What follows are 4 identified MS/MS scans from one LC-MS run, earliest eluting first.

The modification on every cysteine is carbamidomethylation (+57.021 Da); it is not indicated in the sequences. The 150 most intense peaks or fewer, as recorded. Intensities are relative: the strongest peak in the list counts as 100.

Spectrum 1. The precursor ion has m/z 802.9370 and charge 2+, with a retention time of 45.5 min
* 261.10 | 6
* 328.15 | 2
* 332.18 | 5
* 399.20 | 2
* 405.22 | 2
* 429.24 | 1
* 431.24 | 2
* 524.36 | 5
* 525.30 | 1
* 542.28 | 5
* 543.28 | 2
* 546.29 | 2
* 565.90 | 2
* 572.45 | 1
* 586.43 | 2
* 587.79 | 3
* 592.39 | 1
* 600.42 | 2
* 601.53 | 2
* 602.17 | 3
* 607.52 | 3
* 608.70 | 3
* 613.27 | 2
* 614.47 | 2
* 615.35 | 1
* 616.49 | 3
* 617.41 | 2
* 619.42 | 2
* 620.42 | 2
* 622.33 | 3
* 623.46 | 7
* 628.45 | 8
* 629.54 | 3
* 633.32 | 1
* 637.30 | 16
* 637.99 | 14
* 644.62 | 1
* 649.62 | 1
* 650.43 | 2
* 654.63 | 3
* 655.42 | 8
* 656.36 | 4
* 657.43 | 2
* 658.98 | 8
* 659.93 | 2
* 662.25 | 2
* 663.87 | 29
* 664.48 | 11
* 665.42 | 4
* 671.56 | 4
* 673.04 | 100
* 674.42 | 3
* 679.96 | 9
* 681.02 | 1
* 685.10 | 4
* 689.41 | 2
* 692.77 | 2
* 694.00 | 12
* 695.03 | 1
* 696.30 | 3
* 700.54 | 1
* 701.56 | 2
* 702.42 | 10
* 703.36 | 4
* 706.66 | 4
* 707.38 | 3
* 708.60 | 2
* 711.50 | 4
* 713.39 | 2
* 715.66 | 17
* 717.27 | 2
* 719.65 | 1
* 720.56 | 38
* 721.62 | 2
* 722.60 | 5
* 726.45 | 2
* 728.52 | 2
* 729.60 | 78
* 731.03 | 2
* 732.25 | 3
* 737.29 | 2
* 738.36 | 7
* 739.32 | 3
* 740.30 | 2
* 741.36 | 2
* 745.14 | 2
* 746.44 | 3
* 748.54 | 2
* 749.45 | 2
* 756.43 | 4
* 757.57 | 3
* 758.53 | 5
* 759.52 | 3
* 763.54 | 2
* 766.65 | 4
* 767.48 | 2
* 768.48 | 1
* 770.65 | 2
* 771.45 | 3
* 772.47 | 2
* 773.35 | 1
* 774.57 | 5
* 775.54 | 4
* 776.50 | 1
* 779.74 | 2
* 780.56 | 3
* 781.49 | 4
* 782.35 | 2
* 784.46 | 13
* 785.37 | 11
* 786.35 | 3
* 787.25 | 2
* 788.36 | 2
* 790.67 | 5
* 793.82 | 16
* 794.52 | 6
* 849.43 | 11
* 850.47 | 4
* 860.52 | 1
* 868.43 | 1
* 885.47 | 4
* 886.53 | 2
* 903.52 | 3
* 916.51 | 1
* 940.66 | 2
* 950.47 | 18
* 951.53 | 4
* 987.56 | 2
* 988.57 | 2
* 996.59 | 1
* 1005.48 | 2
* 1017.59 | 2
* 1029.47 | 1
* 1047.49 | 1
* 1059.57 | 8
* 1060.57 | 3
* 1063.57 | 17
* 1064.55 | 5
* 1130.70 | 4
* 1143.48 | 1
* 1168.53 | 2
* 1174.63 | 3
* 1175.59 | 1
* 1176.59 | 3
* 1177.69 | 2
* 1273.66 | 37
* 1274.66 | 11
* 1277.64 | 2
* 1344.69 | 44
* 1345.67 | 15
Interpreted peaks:
y2+ +IE 261.10
y3+ +A 332.18
y6+ +RDV 702.42
y7+ +F 849.43
y8+ +T 950.47
y9+ +L 1063.57
y10+ +L 1176.59
y11+ +T 1277.64
b6+ 542.28
b7+ +L 655.42
b8+ +T 756.43
b9+ +F 903.52
b10+ +R 1059.57
b11+ +D 1174.63
b12+ +V 1273.66
b13+ +A 1344.69
b13++ 673.04
b14++ +I 729.60
b6-H2O+ 524.36
b8-H2O+ 738.36
b9-H2O+ 885.47
b13-H2O++ 663.87
b14-H2O++ 720.56
b7-H2O+ or b12++ 637.30
precursor-H2O++ 793.82
b6+ isotope 543.28
b7+ isotope 656.36
b8+ isotope 757.57
y7+ isotope 850.47
y8+ isotope 951.53
b10+ isotope 1060.57
y9+ isotope 1064.55
b11+ isotope 1175.59
y10+ isotope 1177.69
b12+ isotope 1274.66
b13+ isotope 1345.67
Peptide call: AGAQTLLTFRDVAIE
Confidence: 99%
Elemental formula: C71H117N19O23
Precursor neutral mass: 1603.859 Da
Cleavage: one end was not made by the enzyme
Order not shown by the fragments: A1-Q4

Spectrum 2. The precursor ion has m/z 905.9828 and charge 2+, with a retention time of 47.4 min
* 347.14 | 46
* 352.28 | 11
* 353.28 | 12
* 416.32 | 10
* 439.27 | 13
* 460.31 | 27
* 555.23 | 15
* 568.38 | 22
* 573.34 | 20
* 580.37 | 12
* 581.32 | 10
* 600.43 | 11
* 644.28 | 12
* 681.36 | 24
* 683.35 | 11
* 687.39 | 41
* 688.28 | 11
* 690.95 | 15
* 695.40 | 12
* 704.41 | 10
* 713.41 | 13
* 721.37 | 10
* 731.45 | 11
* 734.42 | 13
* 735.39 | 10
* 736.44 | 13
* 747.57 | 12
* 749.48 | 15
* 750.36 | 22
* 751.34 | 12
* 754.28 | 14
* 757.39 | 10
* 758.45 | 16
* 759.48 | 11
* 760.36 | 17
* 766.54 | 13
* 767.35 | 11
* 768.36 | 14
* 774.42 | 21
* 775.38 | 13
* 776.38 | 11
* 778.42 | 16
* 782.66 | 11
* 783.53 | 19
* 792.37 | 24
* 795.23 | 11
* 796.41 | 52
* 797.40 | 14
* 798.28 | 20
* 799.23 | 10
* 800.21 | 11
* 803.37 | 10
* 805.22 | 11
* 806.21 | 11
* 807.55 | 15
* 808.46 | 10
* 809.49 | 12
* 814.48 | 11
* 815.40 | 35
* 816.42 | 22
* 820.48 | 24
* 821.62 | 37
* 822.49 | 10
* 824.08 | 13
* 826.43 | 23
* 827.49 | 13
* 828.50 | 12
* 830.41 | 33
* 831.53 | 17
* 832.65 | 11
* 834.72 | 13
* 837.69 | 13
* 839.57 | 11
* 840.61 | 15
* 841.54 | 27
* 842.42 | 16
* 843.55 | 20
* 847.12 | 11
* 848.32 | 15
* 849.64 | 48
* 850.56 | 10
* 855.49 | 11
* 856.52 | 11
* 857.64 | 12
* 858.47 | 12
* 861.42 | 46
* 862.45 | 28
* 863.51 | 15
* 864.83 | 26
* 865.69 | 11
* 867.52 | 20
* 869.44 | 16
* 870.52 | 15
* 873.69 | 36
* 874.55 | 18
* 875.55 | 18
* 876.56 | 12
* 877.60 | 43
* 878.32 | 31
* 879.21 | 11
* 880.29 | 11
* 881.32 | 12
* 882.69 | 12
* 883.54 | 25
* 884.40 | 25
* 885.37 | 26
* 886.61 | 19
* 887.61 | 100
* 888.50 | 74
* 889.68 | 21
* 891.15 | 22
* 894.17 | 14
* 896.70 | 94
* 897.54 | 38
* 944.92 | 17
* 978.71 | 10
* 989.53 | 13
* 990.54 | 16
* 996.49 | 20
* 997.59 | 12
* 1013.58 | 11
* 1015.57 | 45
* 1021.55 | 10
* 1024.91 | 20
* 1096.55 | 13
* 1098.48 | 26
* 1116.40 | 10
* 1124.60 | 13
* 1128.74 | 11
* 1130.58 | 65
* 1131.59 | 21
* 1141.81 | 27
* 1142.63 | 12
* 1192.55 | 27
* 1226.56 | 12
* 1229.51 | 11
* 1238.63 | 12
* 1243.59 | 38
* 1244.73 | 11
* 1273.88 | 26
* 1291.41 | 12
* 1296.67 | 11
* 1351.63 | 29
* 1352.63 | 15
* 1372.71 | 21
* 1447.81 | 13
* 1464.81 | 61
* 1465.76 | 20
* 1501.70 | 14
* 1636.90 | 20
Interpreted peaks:
y3+ +GDR 347.14
y4+ +I 460.31
y5+ +L 573.34
y6+ +N 687.39
y7+ +Q 815.40
y9+ +LS 1015.57
y10+ +D 1130.58
y11+ +L 1243.59
y12+ +E 1372.71
y13+ +E 1501.70
y15++ +VL 857.64
b4+ 439.27
b5+ +E 568.38
b6+ +L 681.36
b7+ +D 796.41
b9+ +LS 996.49
b10+ +Q 1124.60
b11+ +N 1238.63
b12+ +L 1351.63
b13+ +I 1464.81
b15+ +GD 1636.90
b7-H2O+ 778.42
b13-NH3+ 1447.81
precursor-H2O++ 896.70
y6+ isotope 688.28
y7+ isotope 816.42
y10+ isotope 1131.59
y11+ isotope 1244.73
b12+ isotope 1352.63
b13+ isotope 1465.76
Peptide call: PVLEELDLSQNLIGDR
Confidence: 99%
Elemental formula: C78H131N21O28
Precursor neutral mass: 1809.951 Da
Cleavage: one end was not made by the enzyme
Order not shown by the fragments: V2-L3, L8-S9, G14-D15

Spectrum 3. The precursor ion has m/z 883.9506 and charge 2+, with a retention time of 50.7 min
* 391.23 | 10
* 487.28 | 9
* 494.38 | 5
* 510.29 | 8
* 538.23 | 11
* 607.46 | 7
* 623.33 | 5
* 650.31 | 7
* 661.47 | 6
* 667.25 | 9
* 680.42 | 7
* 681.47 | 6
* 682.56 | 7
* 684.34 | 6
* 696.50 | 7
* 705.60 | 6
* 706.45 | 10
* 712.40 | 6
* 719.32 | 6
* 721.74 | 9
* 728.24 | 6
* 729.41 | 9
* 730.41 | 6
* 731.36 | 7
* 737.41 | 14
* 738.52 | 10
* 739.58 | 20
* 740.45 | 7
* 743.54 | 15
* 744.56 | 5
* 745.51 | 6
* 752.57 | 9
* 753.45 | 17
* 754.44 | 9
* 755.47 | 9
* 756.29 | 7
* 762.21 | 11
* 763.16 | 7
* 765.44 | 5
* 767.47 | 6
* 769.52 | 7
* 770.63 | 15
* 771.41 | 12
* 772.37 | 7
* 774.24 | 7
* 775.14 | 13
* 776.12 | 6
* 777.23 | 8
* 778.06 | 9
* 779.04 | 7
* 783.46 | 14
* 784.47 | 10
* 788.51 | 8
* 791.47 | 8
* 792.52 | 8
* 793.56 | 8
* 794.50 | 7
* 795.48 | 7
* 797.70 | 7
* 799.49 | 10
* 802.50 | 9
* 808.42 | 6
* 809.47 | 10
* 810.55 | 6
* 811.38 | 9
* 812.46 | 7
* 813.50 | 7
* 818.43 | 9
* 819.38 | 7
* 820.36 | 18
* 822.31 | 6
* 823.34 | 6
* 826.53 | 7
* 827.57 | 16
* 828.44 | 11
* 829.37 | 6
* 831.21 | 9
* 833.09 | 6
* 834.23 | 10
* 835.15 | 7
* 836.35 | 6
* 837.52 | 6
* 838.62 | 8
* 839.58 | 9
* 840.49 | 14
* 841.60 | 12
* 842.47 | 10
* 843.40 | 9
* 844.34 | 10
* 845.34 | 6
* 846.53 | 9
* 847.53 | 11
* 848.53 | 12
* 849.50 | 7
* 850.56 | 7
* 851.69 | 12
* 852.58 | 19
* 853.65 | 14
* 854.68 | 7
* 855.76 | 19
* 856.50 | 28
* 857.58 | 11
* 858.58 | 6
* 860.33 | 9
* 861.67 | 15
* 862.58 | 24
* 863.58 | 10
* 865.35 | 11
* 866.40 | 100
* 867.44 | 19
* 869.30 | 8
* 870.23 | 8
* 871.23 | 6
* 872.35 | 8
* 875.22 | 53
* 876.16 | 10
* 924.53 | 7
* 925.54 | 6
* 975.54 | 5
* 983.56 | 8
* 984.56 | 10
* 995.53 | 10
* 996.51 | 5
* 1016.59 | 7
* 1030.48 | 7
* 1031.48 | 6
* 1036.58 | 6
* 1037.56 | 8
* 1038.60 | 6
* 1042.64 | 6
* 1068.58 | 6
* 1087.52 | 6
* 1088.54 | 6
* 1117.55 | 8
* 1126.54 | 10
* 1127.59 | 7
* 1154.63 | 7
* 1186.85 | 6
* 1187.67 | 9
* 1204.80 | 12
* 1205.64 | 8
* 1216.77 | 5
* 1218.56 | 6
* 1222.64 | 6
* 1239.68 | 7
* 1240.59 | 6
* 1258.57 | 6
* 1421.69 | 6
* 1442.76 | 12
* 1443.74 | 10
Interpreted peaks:
y6+ 680.42
y7+ +G 737.41
y8+ +E 866.40
y9+ +E 995.53
b9+ 1030.48
b10+ +G 1087.52
y11-NH3+ 1222.64
y10+ or b11-H2O+ 1126.54
precursor-H2O++ 875.22
y8+ isotope 867.44
y9+ isotope 996.51
Peptide call: GLDEILMEEGGIYSLK
Confidence: 99%
Elemental formula: C78H127N17O27S
Precursor neutral mass: 1765.887 Da
Cleavage: one end was not made by the enzyme
Order not shown by the fragments: G1-M7, G11-K16

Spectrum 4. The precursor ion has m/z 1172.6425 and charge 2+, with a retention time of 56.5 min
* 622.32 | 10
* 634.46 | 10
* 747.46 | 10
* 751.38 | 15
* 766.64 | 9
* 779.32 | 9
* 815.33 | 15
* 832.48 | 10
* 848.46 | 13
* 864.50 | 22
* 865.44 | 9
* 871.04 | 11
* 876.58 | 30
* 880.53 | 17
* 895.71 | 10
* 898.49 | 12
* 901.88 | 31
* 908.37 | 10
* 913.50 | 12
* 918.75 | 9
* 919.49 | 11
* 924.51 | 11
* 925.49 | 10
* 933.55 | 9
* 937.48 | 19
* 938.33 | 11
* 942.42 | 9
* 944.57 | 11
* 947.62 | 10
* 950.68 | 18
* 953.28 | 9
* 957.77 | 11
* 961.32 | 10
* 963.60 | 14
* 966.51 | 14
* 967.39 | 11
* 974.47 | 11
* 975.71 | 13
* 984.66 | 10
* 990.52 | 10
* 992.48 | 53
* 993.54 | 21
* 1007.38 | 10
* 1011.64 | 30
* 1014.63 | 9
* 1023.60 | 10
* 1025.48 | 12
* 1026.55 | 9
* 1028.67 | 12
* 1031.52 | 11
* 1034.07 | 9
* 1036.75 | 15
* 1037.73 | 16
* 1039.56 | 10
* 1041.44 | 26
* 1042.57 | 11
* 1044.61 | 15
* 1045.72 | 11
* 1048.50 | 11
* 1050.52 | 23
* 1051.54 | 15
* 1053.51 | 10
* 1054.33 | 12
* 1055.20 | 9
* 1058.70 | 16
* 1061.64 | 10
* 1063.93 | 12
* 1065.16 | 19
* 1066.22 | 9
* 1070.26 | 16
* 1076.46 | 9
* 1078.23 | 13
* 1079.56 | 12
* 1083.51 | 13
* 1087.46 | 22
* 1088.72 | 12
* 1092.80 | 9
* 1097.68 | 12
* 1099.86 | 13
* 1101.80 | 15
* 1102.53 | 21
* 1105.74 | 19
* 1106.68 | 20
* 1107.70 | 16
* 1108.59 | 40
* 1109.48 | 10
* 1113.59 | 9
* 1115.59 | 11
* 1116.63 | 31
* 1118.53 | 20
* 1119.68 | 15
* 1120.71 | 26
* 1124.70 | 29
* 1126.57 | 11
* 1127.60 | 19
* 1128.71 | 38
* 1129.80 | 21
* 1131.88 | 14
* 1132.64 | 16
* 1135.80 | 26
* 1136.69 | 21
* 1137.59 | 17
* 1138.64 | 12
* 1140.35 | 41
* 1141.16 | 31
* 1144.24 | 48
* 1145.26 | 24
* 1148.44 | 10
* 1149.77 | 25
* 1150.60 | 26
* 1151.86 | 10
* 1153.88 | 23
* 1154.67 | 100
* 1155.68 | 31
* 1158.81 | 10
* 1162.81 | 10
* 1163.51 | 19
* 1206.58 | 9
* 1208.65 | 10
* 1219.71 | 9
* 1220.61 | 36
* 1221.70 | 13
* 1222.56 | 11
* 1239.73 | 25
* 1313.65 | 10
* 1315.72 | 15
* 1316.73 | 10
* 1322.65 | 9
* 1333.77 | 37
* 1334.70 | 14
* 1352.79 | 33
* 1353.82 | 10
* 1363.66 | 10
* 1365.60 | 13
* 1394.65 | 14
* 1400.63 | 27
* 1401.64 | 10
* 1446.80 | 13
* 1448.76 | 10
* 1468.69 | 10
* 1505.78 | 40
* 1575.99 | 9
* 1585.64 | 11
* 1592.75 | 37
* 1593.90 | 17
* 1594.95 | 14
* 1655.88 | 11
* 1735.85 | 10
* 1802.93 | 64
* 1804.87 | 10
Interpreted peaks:
y5+ 622.32
y6+ +E 751.38
y7+ +L 864.50
y8+ +Q 992.48
y9+ +I 1105.74
y10+ +D 1220.61
y11+ +L 1333.77
y12+ +L 1446.80
y15+ +TEQ 1804.87
b8+ 898.49
b9+ +L 1011.64
b10+ +L 1124.70
b11+ +D 1239.73
b12+ +I 1352.79
b8-H2O+ 880.53
b10-H2O+ 1106.68
y7+ isotope 865.44
y11+ isotope 1334.70
b12+ isotope 1353.82
Peptide call: VVDILTEQLLDIQLENYTPK
Confidence: 90%
Elemental formula: C106H174N24O35
Precursor neutral mass: 2343.270 Da
Cleavage: one end was not made by the enzyme
Order not shown by the fragments: V1-L5, T6-Q8, N16-K20

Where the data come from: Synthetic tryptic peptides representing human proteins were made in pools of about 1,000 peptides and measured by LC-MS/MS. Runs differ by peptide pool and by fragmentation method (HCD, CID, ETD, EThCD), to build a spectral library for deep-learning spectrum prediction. Sample conditions: run type: standard; material: synthetic tryptic peptide pool. Which instrument and fragmentation? Orbitrap Fusion ETD and CID. MS2 resolution: low (0.5 m/z tolerance). Origin: chemical peptide synthesis.